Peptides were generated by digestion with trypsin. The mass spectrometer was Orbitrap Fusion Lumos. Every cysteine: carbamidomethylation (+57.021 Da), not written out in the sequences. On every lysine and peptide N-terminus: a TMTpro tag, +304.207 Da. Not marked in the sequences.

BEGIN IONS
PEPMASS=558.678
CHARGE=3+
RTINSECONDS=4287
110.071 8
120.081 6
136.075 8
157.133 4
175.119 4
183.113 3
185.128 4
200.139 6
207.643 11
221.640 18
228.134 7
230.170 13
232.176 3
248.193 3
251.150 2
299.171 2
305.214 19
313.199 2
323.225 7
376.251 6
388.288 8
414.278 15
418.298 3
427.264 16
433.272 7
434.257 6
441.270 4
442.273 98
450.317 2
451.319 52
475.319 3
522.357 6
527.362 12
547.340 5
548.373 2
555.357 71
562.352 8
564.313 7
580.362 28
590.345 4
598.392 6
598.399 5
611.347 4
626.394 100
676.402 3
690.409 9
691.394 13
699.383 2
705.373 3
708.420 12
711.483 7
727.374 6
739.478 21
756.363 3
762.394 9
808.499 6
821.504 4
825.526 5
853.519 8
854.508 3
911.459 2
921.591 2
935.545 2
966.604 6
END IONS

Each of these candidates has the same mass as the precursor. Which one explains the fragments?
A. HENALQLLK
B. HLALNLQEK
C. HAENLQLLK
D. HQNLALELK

Best fit: B

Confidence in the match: high, 99%
Peak assignments: 626.394 b3 | 442.273 b1 | 555.357 b2 | 451.319 y1 | 580.362 y2 | 739.478 b4 | 305.214 intact tag | 221.640 b1++ | 427.264 b5++ | 414.278 a1 | 691.394 y3-NH3 | 708.420 y3 | 527.362 a2 | 690.409 y3-H2O | 853.519 b5 | 110.071 H immonium | 562.352 y2-H2O | 711.483 a4 | 228.134 internal-LN | 966.604 b6 | 200.139 internal-LN-CO | 598.399 a3 | 825.526 a5 | 821.504 y4 | 157.133 internal-LA-CO | 185.128 internal-LA | 935.545 y5 | 299.171 internal-ALN